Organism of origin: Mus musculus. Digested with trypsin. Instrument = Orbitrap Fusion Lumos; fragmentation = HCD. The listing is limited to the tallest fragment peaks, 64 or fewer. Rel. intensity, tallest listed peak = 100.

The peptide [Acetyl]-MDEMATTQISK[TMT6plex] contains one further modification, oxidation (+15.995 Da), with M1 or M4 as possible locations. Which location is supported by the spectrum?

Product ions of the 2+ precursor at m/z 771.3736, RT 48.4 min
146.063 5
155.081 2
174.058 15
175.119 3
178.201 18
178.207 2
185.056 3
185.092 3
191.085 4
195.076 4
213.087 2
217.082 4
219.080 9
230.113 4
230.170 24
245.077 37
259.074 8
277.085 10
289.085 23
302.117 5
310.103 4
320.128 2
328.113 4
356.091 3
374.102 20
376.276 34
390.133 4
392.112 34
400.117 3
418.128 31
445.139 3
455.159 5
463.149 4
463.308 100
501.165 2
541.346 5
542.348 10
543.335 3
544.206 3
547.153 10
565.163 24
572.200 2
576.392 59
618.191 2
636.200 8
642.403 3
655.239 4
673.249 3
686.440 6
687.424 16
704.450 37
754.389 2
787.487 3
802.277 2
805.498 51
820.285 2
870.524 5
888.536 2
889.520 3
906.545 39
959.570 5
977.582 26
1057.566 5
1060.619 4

Supporting ion data: b1 at 174.058, b2 at 289.085 and b3 at 418.128. Fit: M4, not M1. The modification resides on M4; written in full, [Acetyl]-MDEM[Oxidation]ATTQISK[TMT6plex].

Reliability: near certain, 99%
Peak assignments: {"146.06": "a1", "174.06": "b1", "191.09": "int(M[Oxidation]A-CO)", "217.08": "int(DE-CO)", "219.08": "int(M[Oxidation]A)", "230.11": "int(TQ)", "230.17": "tag ion", "245.08": "int(DE)", "259.07": "int(EM[Oxidation]-H2O)", "277.09": "int(EM[Oxidation])", "289.09": "b2", "302.12": "int(M[Oxidation]AT-H2O)", "320.13": "int(M[Oxidation]AT)", "374.10": "int(DEM[Oxidation]-H2O)", "376.28": "y1", "390.13": "a3", "392.11": "int(DEM[Oxidation])", "400.12": "b3-H2O", "418.13": "b3", "463.15": "int(DEM[Oxidation]A)", "463.31": "y2", "501.17": "b4-CH4SO", "547.15": "b4-H2O", "565.16": "b4", "572.20": "b5-CH4SO", "576.39": "y3", "618.19": "b5-H2O", "636.20": "b5", "673.25": "b6-CH4SO", "686.44": "y4-H2O", "687.42": "y4-NH3", "704.45": "y4", "787.49": "y5-H2O", "805.50": "y5", "820.29": "b7-H2O", "888.54": "y6-H2O", "889.52": "y6-NH3", "906.55": "y6", "959.57": "y7-H2O", "977.58": "y7", "1060.62": "y8-CH4SO"}